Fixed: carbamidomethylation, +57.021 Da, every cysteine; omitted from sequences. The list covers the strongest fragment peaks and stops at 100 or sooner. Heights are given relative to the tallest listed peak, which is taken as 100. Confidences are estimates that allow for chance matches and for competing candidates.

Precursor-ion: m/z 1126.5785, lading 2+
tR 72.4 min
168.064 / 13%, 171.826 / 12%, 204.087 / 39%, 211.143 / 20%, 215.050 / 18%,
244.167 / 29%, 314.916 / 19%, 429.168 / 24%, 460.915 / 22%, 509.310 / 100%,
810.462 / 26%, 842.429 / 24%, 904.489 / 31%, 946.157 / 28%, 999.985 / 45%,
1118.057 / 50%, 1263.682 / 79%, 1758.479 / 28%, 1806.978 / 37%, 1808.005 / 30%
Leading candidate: QSTEPSIVM[Oxidation]PSIGLSAEPPAPK [weak]
Neutral mass: 2251.142 Da
Ions assigned:
y2 244.17
b4-NH3 429.17
y5 509.31
b8 842.43
y18 1806.98

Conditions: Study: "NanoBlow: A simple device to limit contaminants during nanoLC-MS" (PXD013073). The biological source of the sample is Mus musculus. Experimental condition: material: brain tryptic digest; dose: 100 ng peptide injected. Digestion of the proteins employed trypsin. The measurements used Q Exactive as the mass spectrometer and HCD for fragmentation.